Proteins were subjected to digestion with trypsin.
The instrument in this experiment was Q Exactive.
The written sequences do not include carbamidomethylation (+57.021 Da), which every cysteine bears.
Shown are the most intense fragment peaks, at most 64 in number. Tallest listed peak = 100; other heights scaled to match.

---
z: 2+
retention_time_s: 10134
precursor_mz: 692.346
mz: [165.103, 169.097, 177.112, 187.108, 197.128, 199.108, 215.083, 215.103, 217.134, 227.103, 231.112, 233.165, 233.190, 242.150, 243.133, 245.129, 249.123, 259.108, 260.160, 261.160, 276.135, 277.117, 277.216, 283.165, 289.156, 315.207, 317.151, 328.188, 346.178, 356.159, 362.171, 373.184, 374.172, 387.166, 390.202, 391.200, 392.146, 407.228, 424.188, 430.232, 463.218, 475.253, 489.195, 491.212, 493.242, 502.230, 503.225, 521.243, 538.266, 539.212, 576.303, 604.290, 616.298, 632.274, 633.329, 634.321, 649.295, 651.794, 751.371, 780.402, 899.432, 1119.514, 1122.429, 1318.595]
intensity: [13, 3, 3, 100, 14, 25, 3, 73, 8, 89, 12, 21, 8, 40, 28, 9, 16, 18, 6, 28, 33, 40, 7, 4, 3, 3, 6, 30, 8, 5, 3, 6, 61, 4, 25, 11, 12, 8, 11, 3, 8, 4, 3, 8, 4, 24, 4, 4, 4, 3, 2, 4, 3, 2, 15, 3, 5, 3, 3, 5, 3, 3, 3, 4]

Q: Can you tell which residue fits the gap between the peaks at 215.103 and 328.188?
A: The match is leucine or isoleucine (L/I): gap 113.085, residue mass 113.084.

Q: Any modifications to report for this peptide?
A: The answer is no.

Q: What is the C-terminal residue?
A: L/I, leucine or isoleucine.

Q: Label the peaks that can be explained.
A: {"y2 +QL": 260.160, "y3 +F": 407.228, "y5 +PE": 633.329, "y6 +F": 780.402, "b2 +DV": 215.103, "b3 +I": 328.188, "b4 +F": 475.253, "b5 +E": 604.290, "b6 +F": 751.371, "y2-H2O": 242.150, "y2-NH3": 243.133, "y3-NH3": 390.202, "y5-NH3": 616.298, "a2": 187.108, "a5": 576.303, "internal-EFP-H2O": 356.159, "internal-EFP": 374.172, "internal-FEF": 424.188, "internal-PEFQ": 502.230, "internal-FEFP": 521.243}

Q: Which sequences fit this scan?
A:
- DVIFEFPEFQL [very high]